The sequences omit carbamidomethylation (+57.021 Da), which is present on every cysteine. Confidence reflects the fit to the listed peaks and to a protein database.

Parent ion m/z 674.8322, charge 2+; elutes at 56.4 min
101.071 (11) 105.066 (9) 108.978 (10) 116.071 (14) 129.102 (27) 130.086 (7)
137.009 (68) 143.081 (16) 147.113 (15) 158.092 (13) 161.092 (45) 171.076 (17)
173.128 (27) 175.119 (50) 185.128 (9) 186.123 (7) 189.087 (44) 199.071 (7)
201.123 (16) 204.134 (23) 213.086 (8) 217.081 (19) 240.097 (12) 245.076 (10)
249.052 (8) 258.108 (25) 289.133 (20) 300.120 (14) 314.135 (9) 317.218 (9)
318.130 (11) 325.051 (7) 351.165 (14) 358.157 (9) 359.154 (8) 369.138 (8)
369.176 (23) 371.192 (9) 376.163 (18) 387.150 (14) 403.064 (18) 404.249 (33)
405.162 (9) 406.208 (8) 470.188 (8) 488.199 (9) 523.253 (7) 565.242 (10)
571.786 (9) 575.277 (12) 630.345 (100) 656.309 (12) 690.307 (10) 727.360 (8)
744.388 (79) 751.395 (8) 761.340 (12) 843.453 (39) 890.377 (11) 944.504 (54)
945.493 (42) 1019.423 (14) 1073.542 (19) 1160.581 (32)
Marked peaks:
y1-H2O+	129.10
y1-NH3+	130.09
y1+	147.11
a2+	161.09
b2-H2O+	171.08
TV-CO internal	173.13
y2-H2O+	186.12
b2+	189.09
SE-H2O internal	199.07
TV internal	201.12
y2+	204.13
SE internal	217.08
b3-H2O+	258.11
SET-H2O internal	300.12
PES internal	314.14
y3+	317.22
SET internal	318.13
b4-H2O+	387.15
y4+	404.25
b4+	405.16
b5-H2O+	488.20
y11-H2O++	571.79
y6+	630.35
y7-NH3+	727.36
y7+	744.39
y8+	843.45
y9+	944.50
y10+	1073.54
y11+	1160.58
Candidate sequences:
1. TSSETVNPESLGK (0.99)
Modified residues: none; Formula: C55H93N15O24; Precursor mass error: -1.4 ppm; Backbone bonds with an ion: 10 of 12; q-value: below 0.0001; Taxon: Macaca mulatta; Stretches of unproven order: T1-S2, P8-E9

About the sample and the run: The study's record names Macaca mulatta and Rattus norvegicus. Sample details: material: dorsolateral prefrontal cortex; time: 25.3 years of age; age group: aged; extract: heat-stable fraction, total lysate (unenriched). Digestion enzyme: trypsin. Instrument: Q Exactive.